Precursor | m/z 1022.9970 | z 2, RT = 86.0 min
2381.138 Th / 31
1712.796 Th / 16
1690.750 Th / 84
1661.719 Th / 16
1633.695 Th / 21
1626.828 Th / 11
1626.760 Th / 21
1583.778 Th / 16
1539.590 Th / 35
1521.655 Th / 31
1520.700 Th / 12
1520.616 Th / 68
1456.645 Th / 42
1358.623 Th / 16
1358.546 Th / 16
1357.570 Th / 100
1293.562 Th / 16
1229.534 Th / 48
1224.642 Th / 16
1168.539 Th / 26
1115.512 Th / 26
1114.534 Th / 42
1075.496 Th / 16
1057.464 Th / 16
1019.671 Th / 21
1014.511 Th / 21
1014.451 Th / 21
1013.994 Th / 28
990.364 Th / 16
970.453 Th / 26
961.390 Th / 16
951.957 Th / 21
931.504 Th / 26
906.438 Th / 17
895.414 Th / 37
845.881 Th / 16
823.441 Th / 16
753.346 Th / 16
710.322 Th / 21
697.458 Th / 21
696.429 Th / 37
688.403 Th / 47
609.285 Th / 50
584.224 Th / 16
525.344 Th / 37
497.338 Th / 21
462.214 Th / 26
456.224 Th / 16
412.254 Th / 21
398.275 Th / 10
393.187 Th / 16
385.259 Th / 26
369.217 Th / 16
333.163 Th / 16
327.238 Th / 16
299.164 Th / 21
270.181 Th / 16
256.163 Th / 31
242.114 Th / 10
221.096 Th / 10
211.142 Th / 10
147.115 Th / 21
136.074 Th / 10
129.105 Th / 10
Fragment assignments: 147.115 y1 +K; 462.214 y4 +EGE; 609.285 y5 +F; 710.322 y6 +T; 970.453 y8 +M[Oxidation]L; 1229.534 y11 +DGS; 1357.570 y12 +Q; 1690.750 y15 +GLY; 845.881 y15^2; 895.414 y16^2 +V; 951.957 y17^2 +L; 256.163 b3 +AAL; 412.254 b5 +VG; 525.344 b6 +L; 688.403 b7 +Y; 931.504 b9 +QD; 1583.778 b15; 1712.796 b16 +E; 1456.645 y13-CH4SO; 1626.760 y15-CH4SO; 1013.994 precursor-H2O^2; 270.181 int(LVG); 136.074 Y immonium
Interpretation: AALVGLYQDGSM[Oxidation]LTFEGEK, 99%
Mods: oxidation on M12; Chemical formula: C90H141N21O31S; Explained intensity: 48%; Bond coverage: 14 of 18; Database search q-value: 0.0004; Observed mass: 2043.979 Da; Residues the ladder does not order: G10-S11, M12-L13, G17-E18

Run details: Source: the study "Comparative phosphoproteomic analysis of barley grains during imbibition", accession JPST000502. Sample details: organism: Hordeum vulgare; strain: Golden Promise; material: embryo; extract: phosphopeptide enrichment (HAMMOC, titania). Digestion protease: trypsin. Spectra were acquired on TripleTOF 5600.